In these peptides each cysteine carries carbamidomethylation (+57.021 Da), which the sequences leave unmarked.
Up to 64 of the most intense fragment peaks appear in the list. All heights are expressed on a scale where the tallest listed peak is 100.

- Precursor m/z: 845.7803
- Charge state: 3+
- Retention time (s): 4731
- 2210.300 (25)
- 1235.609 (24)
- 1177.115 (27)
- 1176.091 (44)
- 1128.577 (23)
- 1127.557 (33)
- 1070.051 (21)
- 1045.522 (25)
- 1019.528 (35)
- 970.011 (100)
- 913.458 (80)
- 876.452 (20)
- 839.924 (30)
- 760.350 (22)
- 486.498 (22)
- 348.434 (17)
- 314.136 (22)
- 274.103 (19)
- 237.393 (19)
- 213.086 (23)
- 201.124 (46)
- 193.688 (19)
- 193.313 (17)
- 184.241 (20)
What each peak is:
970.011: y16²⁺
913.458: y15²⁺
1176.091: y20²⁺
1019.528: y17²⁺
1127.557: y19²⁺
839.924: y14²⁺
213.086: int. PD
1128.577: b20-H2O²⁺
1070.051: y18²⁺
Best match: ALPDTVLFAQLELTNRESQFSR
Estimated confidence: 90%
Modified residues: none; Chemical formula: C112H179N31O36; Precursor error: +2.4 ppm; Cleavages seen: 7 of 21; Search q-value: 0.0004; Residues whose order the peaks leave open: A1-L2, A9-R22

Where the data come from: Biological source: Aspergillus brasiliensis CBS 101740. The sample: strain: CBS 101740; material: conidia; treatment: untreated control; dose: 0 J/cm2. Cleaved with trypsin. The mass spectrometer was Q Exactive HF.